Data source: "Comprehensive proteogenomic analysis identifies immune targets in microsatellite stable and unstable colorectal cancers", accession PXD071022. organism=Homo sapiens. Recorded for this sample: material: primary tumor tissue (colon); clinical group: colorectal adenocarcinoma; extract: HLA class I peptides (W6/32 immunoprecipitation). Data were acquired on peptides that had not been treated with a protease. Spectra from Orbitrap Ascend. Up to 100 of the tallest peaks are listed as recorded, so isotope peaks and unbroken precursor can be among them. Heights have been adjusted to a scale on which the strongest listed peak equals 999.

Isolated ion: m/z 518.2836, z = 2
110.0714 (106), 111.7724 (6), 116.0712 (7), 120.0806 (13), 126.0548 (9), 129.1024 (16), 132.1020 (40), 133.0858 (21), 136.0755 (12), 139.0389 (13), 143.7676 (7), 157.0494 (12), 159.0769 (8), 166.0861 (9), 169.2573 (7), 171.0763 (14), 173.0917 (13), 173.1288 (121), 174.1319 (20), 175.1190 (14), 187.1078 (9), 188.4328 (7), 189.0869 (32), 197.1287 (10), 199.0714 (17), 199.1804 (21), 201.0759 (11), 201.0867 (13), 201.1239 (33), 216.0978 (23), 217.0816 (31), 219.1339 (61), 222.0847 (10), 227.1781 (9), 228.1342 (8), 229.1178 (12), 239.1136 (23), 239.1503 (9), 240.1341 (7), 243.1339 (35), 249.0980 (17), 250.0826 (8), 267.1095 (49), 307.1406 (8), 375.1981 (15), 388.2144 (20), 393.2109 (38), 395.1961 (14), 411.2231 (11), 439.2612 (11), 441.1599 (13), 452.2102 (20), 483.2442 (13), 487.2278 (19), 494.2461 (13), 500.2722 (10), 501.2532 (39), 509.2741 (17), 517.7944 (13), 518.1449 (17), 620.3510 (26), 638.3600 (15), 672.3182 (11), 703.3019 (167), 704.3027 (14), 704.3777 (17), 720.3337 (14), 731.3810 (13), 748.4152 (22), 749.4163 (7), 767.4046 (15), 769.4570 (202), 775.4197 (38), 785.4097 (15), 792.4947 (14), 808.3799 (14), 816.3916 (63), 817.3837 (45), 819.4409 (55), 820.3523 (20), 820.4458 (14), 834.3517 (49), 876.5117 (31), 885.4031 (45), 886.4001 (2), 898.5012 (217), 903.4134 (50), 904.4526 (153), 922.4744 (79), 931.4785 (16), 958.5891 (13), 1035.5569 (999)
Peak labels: immonium H 110.07; y(1) 132.10; a(2) 239.11; y(2)-H2O 243.13; b(2)-H2O 249.10; b(2) 267.11; b(7) 2+ 388.21; internal-PLAE 411.22; b(4) 494.25; precursor-H2O 2+ 509.27; b(6) 704.38; y(7) 769.46; b(7) 775.42; y(8) 898.50; b(8) 904.45; precursor 1035.56
Likeliest peptide: HEARPLAEL 99%
Molecular formula: C45H74N14O14; Monoisotopic mass: 1034.5509 Da; Precursor mass error: +1.7 ppm; Backbone bonds with an ion: 6 of 8; Protein match: Protein PML (PML, P29590); Residues: 161-169; Measured neutral mass: 1034.553 Da; Order not shown by the fragments: A3-R4, P5-L6